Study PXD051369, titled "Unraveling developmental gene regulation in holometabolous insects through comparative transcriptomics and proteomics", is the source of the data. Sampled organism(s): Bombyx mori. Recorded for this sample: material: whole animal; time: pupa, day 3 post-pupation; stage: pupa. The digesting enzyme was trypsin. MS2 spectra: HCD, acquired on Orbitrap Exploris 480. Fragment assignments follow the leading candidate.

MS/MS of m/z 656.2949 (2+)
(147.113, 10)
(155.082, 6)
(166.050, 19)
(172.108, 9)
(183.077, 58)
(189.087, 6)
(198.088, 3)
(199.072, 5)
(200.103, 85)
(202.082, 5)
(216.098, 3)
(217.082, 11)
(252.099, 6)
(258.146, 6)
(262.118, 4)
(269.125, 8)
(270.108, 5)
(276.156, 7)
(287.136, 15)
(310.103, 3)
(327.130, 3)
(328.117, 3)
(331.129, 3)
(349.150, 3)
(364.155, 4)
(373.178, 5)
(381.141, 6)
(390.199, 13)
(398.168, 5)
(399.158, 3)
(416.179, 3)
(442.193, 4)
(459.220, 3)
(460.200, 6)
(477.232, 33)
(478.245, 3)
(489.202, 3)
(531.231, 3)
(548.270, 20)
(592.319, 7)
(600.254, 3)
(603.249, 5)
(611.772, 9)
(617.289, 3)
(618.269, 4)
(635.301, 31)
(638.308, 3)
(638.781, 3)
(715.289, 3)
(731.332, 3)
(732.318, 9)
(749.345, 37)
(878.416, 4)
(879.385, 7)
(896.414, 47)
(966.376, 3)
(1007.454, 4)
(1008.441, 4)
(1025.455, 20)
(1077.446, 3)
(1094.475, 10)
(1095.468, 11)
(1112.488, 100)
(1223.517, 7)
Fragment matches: {"y1": 147.113, "y2": 276.156, "y3": 390.199, "y4": 477.232, "y5": 548.270, "y6": 635.301, "y7": 749.345, "y8": 896.414, "y9": 1025.455, "y10": 1112.488, "b2": 200.103, "b3": 287.136, "b4": 416.179, "y2-H2O": 258.146, "y4-H2O": 459.220, "y4-NH3": 460.200, "y6-H2O": 617.289, "y6-NH3": 618.269, "y7-H2O": 731.332, "y7-NH3": 732.318, "y8-NH3": 879.385, "y9-H2O": 1007.454, "y10-H2O": 1094.475, "y10-NH3": 1095.468, "y11-NH3": 1223.517, "y11-H2O^2+": 611.772, "b2-NH3": 183.077, "b3-H2O": 269.125, "b3-NH3": 270.108, "b4-H2O": 398.168, "a2": 172.108, "SE-CO internal": 189.087, "QS-H2O internal": 198.088, "SE-H2O internal": 199.072, "NS internal": 202.082, "QS internal": 216.098, "SE internal": 217.082, "FN internal": 262.118, "FNS internal": 349.150}
Top hit: AQSEFNSASNEK (99%)
Calculated mass: 1310.5739 Da; Error: +1.0 ppm; Matched intensity: 85%; Backbone bonds with an ion: 10 of 11; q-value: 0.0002; Protein: F-ATPase delta subunit (100101165, Q1HQ34); Residues whose order the peaks leave open: A1-Q2